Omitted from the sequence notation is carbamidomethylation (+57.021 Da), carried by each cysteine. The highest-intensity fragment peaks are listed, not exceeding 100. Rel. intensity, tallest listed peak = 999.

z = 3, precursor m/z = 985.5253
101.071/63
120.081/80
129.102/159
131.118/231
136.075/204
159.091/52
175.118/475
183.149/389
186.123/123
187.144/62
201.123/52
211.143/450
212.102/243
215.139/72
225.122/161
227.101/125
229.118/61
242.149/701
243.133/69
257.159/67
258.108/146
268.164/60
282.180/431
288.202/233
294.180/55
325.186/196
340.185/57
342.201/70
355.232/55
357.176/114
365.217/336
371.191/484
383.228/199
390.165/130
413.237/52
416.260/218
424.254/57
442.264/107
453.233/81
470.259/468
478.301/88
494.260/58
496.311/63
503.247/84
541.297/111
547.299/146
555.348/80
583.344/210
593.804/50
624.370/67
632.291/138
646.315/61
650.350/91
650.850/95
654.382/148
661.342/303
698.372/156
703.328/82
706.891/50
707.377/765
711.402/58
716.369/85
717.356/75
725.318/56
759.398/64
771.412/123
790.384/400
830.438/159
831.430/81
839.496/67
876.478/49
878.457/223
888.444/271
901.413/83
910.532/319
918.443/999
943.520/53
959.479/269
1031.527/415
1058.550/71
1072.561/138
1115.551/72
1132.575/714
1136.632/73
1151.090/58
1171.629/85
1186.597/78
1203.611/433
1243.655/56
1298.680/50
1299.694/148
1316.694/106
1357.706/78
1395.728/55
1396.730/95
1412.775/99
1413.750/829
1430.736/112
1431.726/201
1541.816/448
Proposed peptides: {"LQEVIAGKAPEYLEPLATLQENMQIR": 0.99}
Mods: none
Precursor error: -1.4 ppm
Bonds covered: 23 of 25
Protein match: Breast cancer metastasis-suppressor 1-like protein (BRMS1L, Q5PSV4)
Location: 91-116
Species: Homo sapiens
Precursor neutral mass: 2953.554 Da
Stretches of unproven order: L1-Q2, P10-E11
Peak annotations: y1+ 175.118 | y2+ 288.202 | y3+ 416.260 | y4+ 547.299 | y5+ 661.342 | y6+ 790.384 | y7+ 918.443 | y8+ 1031.527 | y9+ 1132.575 | y10+ 1203.611 | y11+ 1316.694 | y12+ 1413.750 | y12++ 707.377 | y20++ 1151.090 | b2+ 242.149 | b3+ 371.191 | b4+ 470.259 | b5+ 583.344 | b6+ 654.382 | b7+ 711.402 | b8+ 839.496 | b9+ 910.532 | b11+ 1136.632 | b12+ 1299.694 | b12++ 650.350 | b13+ 1412.775 | b13++ 706.891 | b14+ 1541.816 | b14++ 771.412 | b16++ 876.478 | y7-NH3+ 901.413 | y9-NH3+ 1115.551 | y11-H2O+ 1298.680 | y12-NH3+ 1396.730 | b2-NH3+ 225.122 | b4-NH3+ 453.233 | b13-NH3++ 698.372 | a4+ 442.264 | a5+ 555.348 | int PL-CO 183.149 | int GK 186.123 | int TL-CO 187.144 | int EV-CO 201.123 | int PL 211.143 | int TL 215.139 | int PE 227.101 | int EV 229.118 | int LE 243.133 | int AGK 257.159 | int QE 258.108 | int PLA 282.180 | int LEP 340.185 | int EVI 342.201 | int QEV 357.176 | int PLAT 383.228 | int PEY 390.165 | int EVIA 413.237 | int PLATL 496.311 | int PEYL 503.247 | int PLATLQ 624.370 | int PEYLE 632.291 | immonium Q 101.071 | immonium Y 136.075 | b12++ isotope 650.850

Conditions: Derived from Homo sapiens. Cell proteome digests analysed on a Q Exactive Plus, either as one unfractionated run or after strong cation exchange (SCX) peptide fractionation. Sample conditions: method: strong cation exchange fractionation; extract: strong cation exchange peptide fraction; fraction: SCX fraction X. The peptides result from digestion with trypsin. MS/MS fragmentation: HCD.